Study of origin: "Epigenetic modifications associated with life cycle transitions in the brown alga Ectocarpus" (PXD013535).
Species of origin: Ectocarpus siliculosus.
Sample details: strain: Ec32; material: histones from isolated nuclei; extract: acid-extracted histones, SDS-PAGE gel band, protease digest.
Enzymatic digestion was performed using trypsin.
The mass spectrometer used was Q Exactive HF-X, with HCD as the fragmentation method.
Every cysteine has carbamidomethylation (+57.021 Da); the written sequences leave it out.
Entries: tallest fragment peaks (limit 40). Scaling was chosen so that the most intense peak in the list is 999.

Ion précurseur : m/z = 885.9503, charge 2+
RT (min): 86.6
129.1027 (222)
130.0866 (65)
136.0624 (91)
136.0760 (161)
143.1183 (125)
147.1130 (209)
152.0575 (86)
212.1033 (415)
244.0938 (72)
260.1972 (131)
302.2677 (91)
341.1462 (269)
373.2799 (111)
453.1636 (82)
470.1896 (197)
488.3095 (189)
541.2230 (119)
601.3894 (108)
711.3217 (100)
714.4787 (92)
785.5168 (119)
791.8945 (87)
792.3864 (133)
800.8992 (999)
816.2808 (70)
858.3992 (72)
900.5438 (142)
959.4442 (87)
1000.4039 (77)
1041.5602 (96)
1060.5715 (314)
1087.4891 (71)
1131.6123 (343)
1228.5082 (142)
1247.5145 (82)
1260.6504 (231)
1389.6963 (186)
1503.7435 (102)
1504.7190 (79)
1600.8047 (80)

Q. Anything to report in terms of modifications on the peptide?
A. No.

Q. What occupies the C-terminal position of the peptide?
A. It is lysine (K).

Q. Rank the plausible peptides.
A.
1. GIPNEEACDALIDLIK - very strong

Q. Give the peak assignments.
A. 129.10 = y(1)-H2O+, 130.09 = y(1)-NH3+, 143.12 = a(2)+, 147.11 = y(1)+, 212.10 = int(PN), 244.09 = int(NE), 260.20 = y(2)+, 341.15 = int(PNE), 373.28 = y(3)+, 470.19 = int(PNEE), 488.31 = y(4)+, 541.22 = int(PNEEA), 601.39 = y(5)+, 714.48 = y(6)+, 785.52 = y(7)+, 791.89 = y(14)-H2O++, 792.39 = y(14)-NH3++, 800.90 = y(14)++, 900.54 = y(8)+, 1060.57 = y(9)+, 1131.61 = y(10)+, 1260.65 = y(11)+, 1389.70 = y(12)+, 1503.74 = y(13)+, 1600.80 = y(14)+

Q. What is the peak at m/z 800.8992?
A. m/z 800.8992 is labelled y(14)++, which refers to the last 14 residues (PNEEACDALIDLIK), charge 2+.

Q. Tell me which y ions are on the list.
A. y1, y2, y3, y4, y5, y6, y7, y8, y9, y10, y11, y12, y13 and y14.

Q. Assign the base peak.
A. The ion observed at m/z 800.8992 is y(14)++. It represents the last 14 residues (PNEEACDALIDLIK), charge 2+.

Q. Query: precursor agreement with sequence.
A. The expected m/z is 885.9508, making the error -0.5 ppm.